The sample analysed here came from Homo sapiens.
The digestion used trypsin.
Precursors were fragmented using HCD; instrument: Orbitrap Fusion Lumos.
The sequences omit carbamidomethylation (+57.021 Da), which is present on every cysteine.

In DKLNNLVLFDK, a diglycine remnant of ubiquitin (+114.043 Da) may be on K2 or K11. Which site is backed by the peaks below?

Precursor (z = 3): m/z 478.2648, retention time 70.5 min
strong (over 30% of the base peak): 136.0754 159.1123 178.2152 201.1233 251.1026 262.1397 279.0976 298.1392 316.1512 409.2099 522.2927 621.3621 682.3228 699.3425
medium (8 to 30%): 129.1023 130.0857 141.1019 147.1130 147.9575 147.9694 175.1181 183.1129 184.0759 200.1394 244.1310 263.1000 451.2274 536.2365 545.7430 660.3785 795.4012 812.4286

Result: site K2, DK(gg)LNNLVLFDK. The signal assigned to y4 at 522.2927, y5 at 621.3621 and b5 at 699.3425 is compatible with K2 and not with K11.

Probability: 99%
Peak identities: y1 = 147.1130, y2 = 262.1397, y3 = 409.2099, y4 = 522.2927, y5 = 621.3621, b5 = 699.3425, b6 = 812.4286, y1-H2O = 129.1023, y1-NH3 = 130.0857, y2-H2O = 244.1310, b5-NH3 = 682.3228, b6-NH3 = 795.4012